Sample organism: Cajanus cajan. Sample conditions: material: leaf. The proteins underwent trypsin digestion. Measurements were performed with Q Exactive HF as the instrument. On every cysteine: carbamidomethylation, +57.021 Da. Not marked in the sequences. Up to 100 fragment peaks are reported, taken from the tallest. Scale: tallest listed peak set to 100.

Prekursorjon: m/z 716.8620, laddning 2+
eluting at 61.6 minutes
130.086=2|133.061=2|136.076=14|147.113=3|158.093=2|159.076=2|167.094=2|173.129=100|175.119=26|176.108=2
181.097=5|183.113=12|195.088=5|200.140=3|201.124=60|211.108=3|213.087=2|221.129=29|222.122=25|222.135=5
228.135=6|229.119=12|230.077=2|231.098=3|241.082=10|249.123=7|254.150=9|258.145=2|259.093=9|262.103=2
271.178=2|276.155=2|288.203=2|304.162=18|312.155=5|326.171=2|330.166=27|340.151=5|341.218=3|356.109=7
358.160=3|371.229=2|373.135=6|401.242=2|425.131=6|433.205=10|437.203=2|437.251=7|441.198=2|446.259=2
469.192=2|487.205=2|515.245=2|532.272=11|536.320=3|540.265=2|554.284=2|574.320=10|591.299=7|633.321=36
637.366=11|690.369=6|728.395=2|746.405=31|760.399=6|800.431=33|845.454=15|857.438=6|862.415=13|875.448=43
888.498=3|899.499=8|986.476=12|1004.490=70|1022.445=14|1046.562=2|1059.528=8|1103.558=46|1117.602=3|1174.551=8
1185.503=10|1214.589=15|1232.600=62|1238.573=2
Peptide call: TVEVEELTVEER
Reliability: confident
Elemental formula: C60H101N15O25
Intensity explained: 66%
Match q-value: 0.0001
Precursor neutral mass: 1431.709 Da
Residues the ladder does not order: T1-V2
Peak assignments: 158.09 y1-NH3 | 173.13 a2 | 175.12 y1 | 183.11 b2-H2O | 201.12 b2 | 211.11 internal VE-H2O | 229.12 internal VE | 231.10 internal EE-CO | 241.08 internal EE-H2O | 259.09 internal EE | 304.16 y2 | 312.16 b3-H2O | 330.17 b3 | 340.15 internal EVE-H2O | 358.16 internal EVE | 433.21 y3 | 487.21 internal EVEE | 515.25 y4-NH3 | 532.27 y4 | 540.27 b5-H2O | 633.32 y5 | 728.40 y6-H2O | 746.41 y6 | 857.44 y7-H2O | 875.45 y7 | 986.48 y8-H2O | 1004.49 y8 | 1103.56 y9 | 1214.59 y10-H2O | 1232.60 y10